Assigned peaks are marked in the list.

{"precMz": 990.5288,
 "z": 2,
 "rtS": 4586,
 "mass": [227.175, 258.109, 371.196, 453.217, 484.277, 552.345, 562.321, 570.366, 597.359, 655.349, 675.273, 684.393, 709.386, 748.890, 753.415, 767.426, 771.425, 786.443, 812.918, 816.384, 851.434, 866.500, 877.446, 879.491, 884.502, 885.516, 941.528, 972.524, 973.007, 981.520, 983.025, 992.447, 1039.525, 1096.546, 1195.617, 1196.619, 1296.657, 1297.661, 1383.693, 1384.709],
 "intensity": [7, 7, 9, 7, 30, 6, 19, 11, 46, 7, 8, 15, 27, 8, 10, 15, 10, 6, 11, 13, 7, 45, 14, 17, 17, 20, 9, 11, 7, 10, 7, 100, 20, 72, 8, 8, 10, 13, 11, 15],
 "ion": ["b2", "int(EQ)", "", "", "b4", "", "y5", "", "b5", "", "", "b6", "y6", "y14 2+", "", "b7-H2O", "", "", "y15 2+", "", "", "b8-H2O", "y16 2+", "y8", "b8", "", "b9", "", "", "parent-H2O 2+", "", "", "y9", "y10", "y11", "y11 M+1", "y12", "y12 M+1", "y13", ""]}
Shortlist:
  ILEQISTVGC[+57.0215]GIFSQSLK (confidence 99%)
Modifications: carbamidomethylation on C10 | Elemental formula: C87H146N22O28S | Theoretical neutral mass: 1979.0398 Da | Precursor mass error: +1.7 ppm | Bond coverage: 11 of 17 | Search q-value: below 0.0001 | Neutral mass: 1979.043 Da | Order not fixed by the main ion series: G11-I12, S14-K18

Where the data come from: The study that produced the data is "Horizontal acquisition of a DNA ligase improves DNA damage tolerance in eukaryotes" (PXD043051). The sample derives from Adineta vaga. Recorded for this sample: material: whole animal soluble protein extract. Digestion enzyme: trypsin. Instrument: timsTOF Pro.